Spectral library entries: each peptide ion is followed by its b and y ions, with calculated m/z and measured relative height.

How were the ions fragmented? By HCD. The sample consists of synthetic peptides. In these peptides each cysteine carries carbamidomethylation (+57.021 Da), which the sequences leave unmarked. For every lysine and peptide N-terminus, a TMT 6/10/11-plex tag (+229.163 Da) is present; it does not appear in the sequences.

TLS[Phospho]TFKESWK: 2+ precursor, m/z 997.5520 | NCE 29
331.218/539 <b1>; 376.276/999 <y1>; 444.302/460 <b2>; 562.355/490 <y2>; 641.882/90 <y6++>; 649.387/849 <y3>;
692.405/370 <y7++>; 775.905/240 <y8++>; 778.430/549 <y4>; 1135.688/350 <y5>; 1282.756/250 <y6>; 1383.804/450 <y7>

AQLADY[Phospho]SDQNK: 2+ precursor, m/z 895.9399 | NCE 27
301.207/360 <b1>; 376.276/340 <y1>; 429.266/440 <b2>; 490.319/160 <y2>; 542.350/410 <b3>; 613.387/240 <b4>;
618.377/999 <y3>; 728.414/739 <b5>; 733.404/90 <y4>; 820.436/90 <y5>; 1063.466/370 <y6>; 1173.503/539 <b8>;
1178.493/210 <y7>; 1249.530/230 <y8>; 1362.614/130 <y9>

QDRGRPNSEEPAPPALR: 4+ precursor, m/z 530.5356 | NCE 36
175.119/284 <y1>; 228.650/62 <y4++>; 277.176/567 <y5++>; 288.203/25 <y2>; 315.182/37 <b3++>; 351.863/25 <b7+++>;
359.240/62 <y3>; 361.221/25 <y7++>; 380.874/25 <b8+++>; 421.743/25 <b5++>; 423.888/247 <b9+++>; 456.293/777 <y4>;
466.902/679 <b10+++>; 473.256/123 <b2>; 490.264/12 <y9++>; 499.253/999 <b11+++>; 522.932/567 <b12+++>; 527.291/37 <b7++>;
549.629/86 <y15+++>; 553.346/962 <y5>; 570.807/12 <b8++>; 611.313/25 <b15+++>; 624.383/123 <y6>; 635.328/123 <b9++>;
649.008/12 <b16+++>; 699.850/444 <b10++>; 717.378/25 <y13++>; 721.436/345 <y7>; 745.889/25 <y14++>; 748.376/99 <b11++>;
783.895/493 <b12++>; 850.478/37 <y8>; 916.466/25 <b15++>; 979.521/12 <y9>

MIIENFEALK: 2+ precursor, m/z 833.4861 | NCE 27
361.211/809 <b1>; 376.276/809 <y1>; 474.295/999 <b2>; 489.360/350 <y2>; 560.397/669 <y3>; 587.379/669 <b3>;
689.440/370 <y4>; 716.421/669 <b4>; 830.464/350 <b5>; 836.508/280 <y5>; 950.551/659 <y6>; 977.533/310 <b6>;
1079.593/689 <y7>; 1106.575/490 <b7>; 1177.612/370 <b8>; 1192.677/839 <y8>; 1290.697/410 <b9>; 1305.762/639 <y9>

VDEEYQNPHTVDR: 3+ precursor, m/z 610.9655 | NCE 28
175.119/285 <y1>; 314.164/143 <y5++>; 362.690/999 <y6++>; 419.712/143 <y7++>; 490.262/428 <y4>; 627.321/285 <y5>;
702.351/856 <b4>; 724.374/999 <y6>; 828.889/285 <b12++>; 838.417/428 <y7>; 865.414/428 <b5>; 993.473/285 <b6>;
1107.516/428 <b7>

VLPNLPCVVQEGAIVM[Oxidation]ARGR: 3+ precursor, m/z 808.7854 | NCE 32
175.119/100 <y1>; 329.239/699 <b1>; 442.323/899 <b2>; 473.766/300 <y9++>; 653.418/300 <b4>; 766.502/999 <b5>;
829.927/200 <y15++>; 992.017/500 <y18++>; 1023.586/100 <b7>; 1048.559/300 <y19++>; 1122.654/100 <b8>; 1221.723/100 <b9>

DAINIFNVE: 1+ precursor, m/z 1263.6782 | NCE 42
345.197/839 <b1>; 416.234/939 <b2>; 529.318/549 <b3>; 643.361/999 <b4>; 756.445/120 <b5>; 903.514/30 <b6>;
1017.557/20 <b7>

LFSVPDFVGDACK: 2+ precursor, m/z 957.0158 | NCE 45
343.254/999 <b1>; 376.276/220 <y1>; 490.323/809 <b2>; 536.306/170 <y2>; 577.355/749 <b3>; 607.344/260 <y3>;
676.423/100 <b4>; 722.370/50 <y4>; 779.392/110 <y5>; 878.460/30 <y6>; 888.503/80 <b6>; 1025.529/40 <y7>;
1237.608/20 <y9>

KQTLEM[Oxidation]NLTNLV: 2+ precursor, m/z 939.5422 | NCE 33
231.170/90 <y2>; 345.213/30 <y3>; 446.261/20 <y4>; 587.428/130 <b1>; 603.352/180 <b6++>; 660.373/929 <b7++>;
715.487/80 <b2>; 716.915/809 <b8++>; 767.439/579 <b9++>; 816.534/50 <b3>; 824.461/999 <b10++>; 881.003/390 <b11++>;
929.618/140 <b4>; 1058.661/150 <b5>; 1205.696/30 <b6>; 1319.739/70 <b7>; 1432.823/50 <b8>; 1533.871/20 <b9>

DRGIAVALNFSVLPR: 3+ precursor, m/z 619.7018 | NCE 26
456.777/333 <b7++>; 513.319/666 <b8++>; 570.340/999 <b9++>; 571.356/666 <y5>; 643.875/333 <b10++>; 832.468/333 <y7>

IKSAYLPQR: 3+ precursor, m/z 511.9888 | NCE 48
175.119/999 <y1>; 200.619/10 <y3++>; 303.178/50 <y2>; 343.254/200 <b1>; 350.760/110 <b2++>; 394.276/380 <b3++>;
400.230/350 <y3>; 429.794/809 <b4++>; 511.326/390 <b5++>; 513.314/70 <y4>; 567.868/40 <b6++>; 596.356/40 <y8++>;
676.378/40 <y5>; 747.415/50 <y6>; 787.544/20 <b3>; 834.447/70 <y7>; 858.581/30 <b4>; 1021.645/20 <b5>

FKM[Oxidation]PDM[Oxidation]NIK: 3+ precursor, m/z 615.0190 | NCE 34
367.752/291 <b2++>; 376.276/603 <y1>; 377.239/166 <b1>; 441.270/354 <b3++>; 481.763/62 <y6++>; 489.360/229 <y2>;
489.796/21 <b4++>; 547.309/999 <b5++>; 603.403/291 <y3>; 620.827/21 <b6++>; 677.849/62 <b7++>; 733.909/42 <y8++>;
734.391/62 <b8++>; 750.438/270 <y4>; 881.532/42 <b3>; 962.518/83 <y6>

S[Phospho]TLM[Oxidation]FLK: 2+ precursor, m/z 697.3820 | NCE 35
376.276/999 <y1>; 392.235/20 <y4++>; 397.169/569 <b1>; 489.360/440 <y2>; 498.216/80 <b2>; 611.300/210 <b3>;
636.428/669 <y3>; 758.336/80 <b4>; 783.464/170 <y4>; 896.548/80 <y5>; 905.404/40 <b5>; 997.595/120 <y6>;
1018.488/60 <b6>

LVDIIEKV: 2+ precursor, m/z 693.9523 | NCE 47
343.254/470 <b1>; 442.323/160 <b2>; 475.344/190 <y2>; 557.350/999 <b3>; 604.387/140 <y3>; 670.434/220 <b4>;
717.471/70 <y4>; 783.518/100 <b5>; 830.555/60 <y5>; 912.560/50 <b6>; 945.582/50 <y6>; 1044.650/20 <y7>